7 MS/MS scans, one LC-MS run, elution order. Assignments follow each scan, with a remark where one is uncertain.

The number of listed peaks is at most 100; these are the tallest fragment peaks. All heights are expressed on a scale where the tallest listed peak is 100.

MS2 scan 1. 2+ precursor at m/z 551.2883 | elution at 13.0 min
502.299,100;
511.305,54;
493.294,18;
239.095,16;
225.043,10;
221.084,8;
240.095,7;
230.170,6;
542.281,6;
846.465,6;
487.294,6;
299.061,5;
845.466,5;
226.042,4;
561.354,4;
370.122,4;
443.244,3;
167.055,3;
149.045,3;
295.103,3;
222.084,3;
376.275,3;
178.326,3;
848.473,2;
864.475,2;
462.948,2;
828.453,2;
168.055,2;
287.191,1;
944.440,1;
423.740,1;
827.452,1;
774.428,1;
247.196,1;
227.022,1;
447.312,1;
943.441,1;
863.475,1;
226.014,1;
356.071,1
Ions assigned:
* 376.28 = y1
* 447.31 = y2
* 561.35 = y4
* 287.19 = b1
* 443.24 = b3-98
* 502.30 = precursor-98^2
* 542.28 = precursor-18^2
* 230.17 = cleaved tag
Assignment: [TMT6plex]-GSS[Phospho]GGAK[TMT6plex]
Reliability: fair, 65%
Could also be: [TMT6plex]-GS[Phospho]SGGAK[TMT6plex] - speculative, 35%

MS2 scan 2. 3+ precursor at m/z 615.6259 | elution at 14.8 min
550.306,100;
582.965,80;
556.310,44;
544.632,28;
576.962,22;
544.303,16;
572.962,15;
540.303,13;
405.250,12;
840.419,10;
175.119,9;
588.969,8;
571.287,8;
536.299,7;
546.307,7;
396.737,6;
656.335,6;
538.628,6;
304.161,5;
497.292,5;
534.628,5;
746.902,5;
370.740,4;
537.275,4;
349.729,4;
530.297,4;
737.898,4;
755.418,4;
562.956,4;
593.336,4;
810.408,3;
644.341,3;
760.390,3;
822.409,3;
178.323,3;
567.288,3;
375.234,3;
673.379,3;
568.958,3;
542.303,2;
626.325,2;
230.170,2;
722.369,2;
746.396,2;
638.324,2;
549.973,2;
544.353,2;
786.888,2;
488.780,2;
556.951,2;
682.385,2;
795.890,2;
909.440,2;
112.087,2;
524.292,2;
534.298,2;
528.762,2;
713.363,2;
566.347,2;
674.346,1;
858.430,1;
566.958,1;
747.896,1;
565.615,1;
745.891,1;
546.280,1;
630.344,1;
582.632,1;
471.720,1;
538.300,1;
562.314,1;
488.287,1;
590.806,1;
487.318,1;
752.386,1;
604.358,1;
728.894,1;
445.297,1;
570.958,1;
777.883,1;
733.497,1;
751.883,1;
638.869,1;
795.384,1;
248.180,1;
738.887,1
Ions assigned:
* 175.12 = y1
* 304.16 = y2
* 487.32 = b2
* 370.74 = b4^2
* 546.28 = b7^2
* 644.34 = b9^2
* 656.34 = y6-98
* 840.42 = y8-98
* 405.25 = b5-98^2
* 497.29 = b7-98^2
* 537.28 = b7-18^2
* 638.87 = b10-98^2
* 722.37 = b11-98^2
* 786.89 = b12-98^2
* 582.97 = precursor-98^3
* 112.09 = immonium R-17
* 230.17 = cleaved tag
Assignment: [TMT6plex]-TRPRS[Phospho]PSPVSS[Phospho]ER
Reliability: good, 85%
Could also be: [TMT6plex]-TRPRS[Phospho]PSPVS[Phospho]SER - speculative, 5%
Mods: a TMT 6/10/11-plex tag on the N-terminus, phosphorylation on S5 and phosphorylation on S11; Explained intensity: 28%; Residues the ladder does not order: T1-R2, P3-R4, S5-S7, P8-V9, S10-S11

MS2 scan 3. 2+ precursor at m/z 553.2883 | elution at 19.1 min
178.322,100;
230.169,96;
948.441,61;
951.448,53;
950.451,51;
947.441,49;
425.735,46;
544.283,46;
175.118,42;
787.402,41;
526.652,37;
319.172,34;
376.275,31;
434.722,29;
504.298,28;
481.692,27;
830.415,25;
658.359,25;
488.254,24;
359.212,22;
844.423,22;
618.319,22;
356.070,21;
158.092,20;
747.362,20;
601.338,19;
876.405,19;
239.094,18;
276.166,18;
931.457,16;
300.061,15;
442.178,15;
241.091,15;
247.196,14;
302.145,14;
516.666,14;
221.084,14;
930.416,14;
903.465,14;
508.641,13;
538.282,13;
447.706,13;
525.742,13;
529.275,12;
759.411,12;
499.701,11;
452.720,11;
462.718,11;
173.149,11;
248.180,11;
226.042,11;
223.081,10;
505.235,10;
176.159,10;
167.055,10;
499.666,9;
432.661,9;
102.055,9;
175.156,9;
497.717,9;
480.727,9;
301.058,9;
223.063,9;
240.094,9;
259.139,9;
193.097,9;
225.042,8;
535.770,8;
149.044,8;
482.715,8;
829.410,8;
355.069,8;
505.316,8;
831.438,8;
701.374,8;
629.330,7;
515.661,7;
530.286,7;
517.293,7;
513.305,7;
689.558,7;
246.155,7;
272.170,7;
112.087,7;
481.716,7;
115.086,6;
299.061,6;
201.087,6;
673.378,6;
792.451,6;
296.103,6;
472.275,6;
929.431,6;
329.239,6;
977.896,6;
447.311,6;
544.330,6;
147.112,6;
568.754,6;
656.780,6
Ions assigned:
* 175.12 = y1
* 319.17 = y3
* 505.24 = y5
* 618.32 = y6
* 747.36 = y7
* 359.21 = b1
* 488.25 = b2
* 601.34 = b3
* 658.36 = b4
* 787.40 = b5
* 844.42 = b6
* 931.46 = b7
* 158.09 = y1-17
* 302.15 = y3-17
* 759.41 = a5
* 903.47 = a7
* 544.28 = precursor-18^2
* 102.06 = immonium E
* 112.09 = immonium R-17
* 230.17 = cleaved tag
Assignment: [TMT6plex]-EELGEGSR
Reliability: firm, 99%
Could also be: none
Mods: a TMT 6/10/11-plex tag on the N-terminus; Explained intensity: 30%; Residues the ladder does not order: none

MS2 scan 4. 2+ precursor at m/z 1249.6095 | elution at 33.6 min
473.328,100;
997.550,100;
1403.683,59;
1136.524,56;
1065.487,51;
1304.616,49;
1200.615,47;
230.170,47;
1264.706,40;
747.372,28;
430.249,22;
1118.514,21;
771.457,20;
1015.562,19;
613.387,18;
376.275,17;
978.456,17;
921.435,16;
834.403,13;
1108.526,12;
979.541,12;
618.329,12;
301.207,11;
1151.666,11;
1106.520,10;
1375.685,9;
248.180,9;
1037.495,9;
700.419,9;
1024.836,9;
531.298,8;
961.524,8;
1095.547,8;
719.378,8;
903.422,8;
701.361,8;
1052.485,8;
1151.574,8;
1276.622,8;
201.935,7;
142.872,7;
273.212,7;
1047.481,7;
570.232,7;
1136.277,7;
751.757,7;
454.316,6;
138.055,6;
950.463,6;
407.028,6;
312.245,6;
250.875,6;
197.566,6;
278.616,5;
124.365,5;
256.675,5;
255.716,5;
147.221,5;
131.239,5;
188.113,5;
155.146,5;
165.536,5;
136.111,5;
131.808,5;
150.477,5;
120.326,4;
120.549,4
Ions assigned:
* 376.28 = y1
* 473.33 = y2
* 301.21 = b1
* 430.25 = b2
* 531.30 = b3
* 618.33 = b4
* 747.37 = b5
* 834.40 = b6
* 921.44 = b7
* 978.46 = b8
* 1065.49 = b9
* 1136.52 = b10
* 1304.62 = b12
* 1403.68 = b13
* 613.39 = y4-98
* 700.42 = y5-98
* 771.46 = y6-98
* 997.55 = y8-98
* 1264.71 = y11-98
* 903.42 = b7-18
* 1047.48 = b9-18
* 1118.51 = b10-18
* 273.21 = a1
* 719.38 = a5
* 950.46 = a8
* 1037.50 = a9
* 1108.53 = a10
* 1276.62 = a12
* 1375.69 = a13
* 1200.62 = precursor-98^2
* 230.17 = cleaved tag
Assignment: [TMT6plex]-AETSESSGSAPAVPEASAS[Phospho]PK[TMT6plex]
Reliability: firm, 98%
Could also be: none
Mods: a TMT 6/10/11-plex tag on the N-terminus, phosphorylation on S19 and a TMT 6/10/11-plex tag on K21; Explained intensity: 77%; Residues the ladder does not order: P11-A12, P14-S19

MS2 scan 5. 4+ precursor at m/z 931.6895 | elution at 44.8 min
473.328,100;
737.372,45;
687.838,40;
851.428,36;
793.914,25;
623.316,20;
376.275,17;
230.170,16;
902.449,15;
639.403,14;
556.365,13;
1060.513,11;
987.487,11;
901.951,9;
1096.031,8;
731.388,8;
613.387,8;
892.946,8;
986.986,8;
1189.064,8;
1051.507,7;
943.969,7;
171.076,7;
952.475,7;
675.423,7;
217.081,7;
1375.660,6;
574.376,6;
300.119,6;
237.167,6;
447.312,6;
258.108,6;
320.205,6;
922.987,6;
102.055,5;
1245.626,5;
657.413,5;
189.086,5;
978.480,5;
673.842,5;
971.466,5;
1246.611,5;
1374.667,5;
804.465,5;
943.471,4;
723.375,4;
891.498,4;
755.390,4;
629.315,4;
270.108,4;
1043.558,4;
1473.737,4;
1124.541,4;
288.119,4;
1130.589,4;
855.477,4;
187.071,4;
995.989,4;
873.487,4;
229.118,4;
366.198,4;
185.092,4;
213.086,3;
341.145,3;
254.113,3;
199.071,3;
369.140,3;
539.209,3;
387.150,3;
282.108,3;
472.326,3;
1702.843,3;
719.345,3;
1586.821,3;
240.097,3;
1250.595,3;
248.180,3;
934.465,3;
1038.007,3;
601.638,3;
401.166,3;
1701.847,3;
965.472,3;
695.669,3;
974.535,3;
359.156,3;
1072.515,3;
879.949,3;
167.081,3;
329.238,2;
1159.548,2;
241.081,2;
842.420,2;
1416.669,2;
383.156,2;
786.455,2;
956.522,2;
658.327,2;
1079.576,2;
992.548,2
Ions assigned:
* 376.28 = y1
* 473.33 = y2
* 237.17 = y2^2
* 574.38 = y3
* 675.42 = y4
* 804.47 = y5
* 891.50 = y6
* 992.55 = y7
* 1079.58 = y8
* 731.39 = b4
* 366.20 = b4^2
* 1130.59 = b8
* 1245.63 = b9
* 623.32 = b9^2
* 1374.67 = b10
* 687.84 = b10^2
* 1473.74 = b11
* 737.37 = b11^2
* 1586.82 = b12
* 793.91 = b12^2
* 1701.85 = b13
* 851.43 = b13^2
* 901.95 = b14^2
* 952.48 = b15^2
* 995.99 = b16^2
* 1060.51 = b17^2
* 1096.03 = b18^2
* 1124.54 = b19^2
* 1189.06 = b20^2
* 556.37 = y3-18
* 657.41 = y4-18
* 786.46 = y5-18
* 873.49 = y6-18
* 974.54 = y7-18
* 842.42 = b13-18^2
* 892.95 = b14-18^2
* 943.47 = b15-18^2
* 943.97 = b15-17^2
* 986.99 = b16-18^2
* 987.49 = b16-17^2
* 1051.51 = b17-18^2
* 171.08 = int. TS-18
* 187.07 = int. GE
* 189.09 = int. TS
* 199.07 = int. TD-18
* 217.08 = int. TD
* 229.12 = int. DL
* 240.10 = int. EAG-18
* 258.11 = int. EAG
* 270.11 = int. SEA-18
* 288.12 = int. SEA
* 359.16 = int. AGET
* 387.15 = int. EAGE
* 401.17 = int. GDEV
* 102.06 = immonium E
* 230.17 = cleaved tag
* 902.45 = b14^2 iso1
* 1375.66 = b10 iso1
* 1702.84 = b13 iso1
Assignment: [TMT6plex]-ERTDLTQGDEVIDTTSEAGETS[Phospho]STSETTPK[TMT6plex]
Reliability: speculative, 35%
Could also be: [TMT6plex]-ERTDLTQGDEVIDTTSEAGET[Phospho]SSTSETTPK[TMT6plex] - speculative, 25%; [TMT6plex]-ERTDLTQGDEVIDTTSEAGETSS[Phospho]TSETTPK[TMT6plex] - speculative, 20%; [TMT6plex]-ERTDLTQGDEVIDTTSEAGETSSTS[Phospho]ETTPK[TMT6plex] - speculative, 5%

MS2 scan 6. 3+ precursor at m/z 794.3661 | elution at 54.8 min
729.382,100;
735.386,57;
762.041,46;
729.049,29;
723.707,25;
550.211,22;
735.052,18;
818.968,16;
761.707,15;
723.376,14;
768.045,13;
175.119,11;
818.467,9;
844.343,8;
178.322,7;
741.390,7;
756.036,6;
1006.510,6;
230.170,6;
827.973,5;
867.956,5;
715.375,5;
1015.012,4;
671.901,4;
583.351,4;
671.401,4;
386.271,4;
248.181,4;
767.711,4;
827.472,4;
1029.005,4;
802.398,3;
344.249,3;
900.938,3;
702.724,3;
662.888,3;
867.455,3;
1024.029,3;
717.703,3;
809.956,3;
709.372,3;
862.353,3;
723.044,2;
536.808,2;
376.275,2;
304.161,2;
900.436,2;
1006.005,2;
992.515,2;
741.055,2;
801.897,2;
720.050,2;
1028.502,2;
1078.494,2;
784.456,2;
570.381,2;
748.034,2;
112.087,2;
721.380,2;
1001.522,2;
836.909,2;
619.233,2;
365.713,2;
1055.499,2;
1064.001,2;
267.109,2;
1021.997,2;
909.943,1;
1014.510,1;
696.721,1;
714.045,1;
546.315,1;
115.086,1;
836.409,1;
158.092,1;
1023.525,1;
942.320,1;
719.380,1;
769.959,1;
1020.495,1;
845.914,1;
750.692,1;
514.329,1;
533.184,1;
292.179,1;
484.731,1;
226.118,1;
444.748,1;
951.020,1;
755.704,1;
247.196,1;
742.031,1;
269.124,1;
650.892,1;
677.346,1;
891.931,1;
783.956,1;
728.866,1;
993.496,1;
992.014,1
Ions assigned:
* 175.12 = y1
* 304.16 = y2
* 550.21 = y4
* 942.32 = y7
* 386.27 = b1
* 514.33 = b2
* 158.09 = y1-17
* 533.18 = y4-17
* 619.23 = y5-98
* 844.34 = y7-98
* 801.90 = y14-98^2
* 583.35 = b3-98
* 292.18 = b3-98^2
* 365.71 = b4-98^2
* 444.75 = b6-98^2
* 484.73 = b6-18^2
* 536.81 = b8-98^2
* 671.40 = b10-98^2
* 783.96 = b12-98^2
* 867.46 = b13-98^2
* 761.71 = precursor-98^3
* 112.09 = immonium R-17
* 230.17 = cleaved tag
* 671.90 = b10-98^2 iso1
* 784.46 = b12-98^2 iso1
* 802.40 = y14-98^2 iso1
* 867.96 = b13-98^2 iso1
Assignment: [TMT6plex]-RQS[Phospho]FASLALRPQS[Phospho]PC[Methylthio]ER
Reliability: firm, 99%
Could also be: none
Mods: a TMT 6/10/11-plex tag on the N-terminus, phosphorylation on S3, phosphorylation on S13 and methylthio (MMTS) blocking on C15; Explained intensity: 19%; Residues the ladder does not order: S3-R10, P11-S13, P14-C15

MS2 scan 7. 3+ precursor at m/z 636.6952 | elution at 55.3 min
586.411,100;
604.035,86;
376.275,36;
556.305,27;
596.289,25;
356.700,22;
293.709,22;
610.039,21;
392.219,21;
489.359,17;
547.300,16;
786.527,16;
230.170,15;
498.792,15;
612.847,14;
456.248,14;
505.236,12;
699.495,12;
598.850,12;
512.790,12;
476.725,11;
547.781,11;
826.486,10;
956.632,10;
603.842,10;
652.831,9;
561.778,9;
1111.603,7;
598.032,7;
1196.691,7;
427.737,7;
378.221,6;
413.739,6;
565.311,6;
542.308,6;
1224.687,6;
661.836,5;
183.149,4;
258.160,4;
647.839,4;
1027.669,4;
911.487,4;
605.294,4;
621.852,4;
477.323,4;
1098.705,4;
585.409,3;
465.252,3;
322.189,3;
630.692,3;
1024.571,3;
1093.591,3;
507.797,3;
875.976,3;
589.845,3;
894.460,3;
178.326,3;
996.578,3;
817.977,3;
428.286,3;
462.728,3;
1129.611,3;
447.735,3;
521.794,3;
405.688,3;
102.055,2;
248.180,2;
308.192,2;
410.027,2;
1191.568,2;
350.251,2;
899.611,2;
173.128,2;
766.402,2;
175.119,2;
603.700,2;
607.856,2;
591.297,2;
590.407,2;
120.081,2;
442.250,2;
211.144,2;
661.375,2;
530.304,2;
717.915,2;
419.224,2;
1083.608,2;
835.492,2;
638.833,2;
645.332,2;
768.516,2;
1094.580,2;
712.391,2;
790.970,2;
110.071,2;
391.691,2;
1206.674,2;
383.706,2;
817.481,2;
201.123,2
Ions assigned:
* 376.28 = y1
* 489.36 = y2
* 586.41 = y3
* 293.71 = y3^2
* 699.50 = y4
* 350.25 = y4^2
* 786.53 = y5
* 899.61 = y6
* 956.63 = y7
* 1027.67 = y8
* 1098.71 = y9
* 258.16 = b2^2
* 322.19 = b3^2
* 405.69 = b4^2
* 476.73 = b6^2
* 505.24 = b7^2
* 561.78 = b8^2
* 605.29 = b9^2
* 661.84 = b10^2
* 768.52 = y5-18
* 712.39 = b4-98
* 356.70 = b4-98^2
* 392.22 = b5-98^2
* 427.74 = b6-98^2
* 911.49 = b7-98
* 456.25 = b7-98^2
* 1024.57 = b8-98
* 512.79 = b8-98^2
* 1111.60 = b9-98
* 1191.57 = b9-18
* 556.31 = b9-98^2
* 596.29 = b9-18^2
* 1224.69 = b10-98
* 612.85 = b10-98^2
* 652.83 = b10-18^2
* 661.38 = b11-98^2
* 717.92 = b12-98^2
* 604.04 = precursor-98^3
* 630.69 = precursor-18^3
* 173.13 = int. LS-28
* 183.15 = int. LP-28
* 201.12 = int. LS
* 211.14 = int. LP
* 102.06 = immonium E
* 230.17 = cleaved tag
Assignment: [TMT6plex]-ERQS[Phospho]AAGLSLPLK[TMT6plex]
Reliability: firm, 99%
Could also be: none
Mods: a TMT 6/10/11-plex tag on the N-terminus, phosphorylation on S4 and a TMT 6/10/11-plex tag on K13; Explained intensity: 71%; Residues the ladder does not order: E1-R2

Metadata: The analysed material came from Mus musculus. Enzyme used for proteolysis: trypsin. The experiment used Orbitrap Fusion Lumos as its mass spectrometer.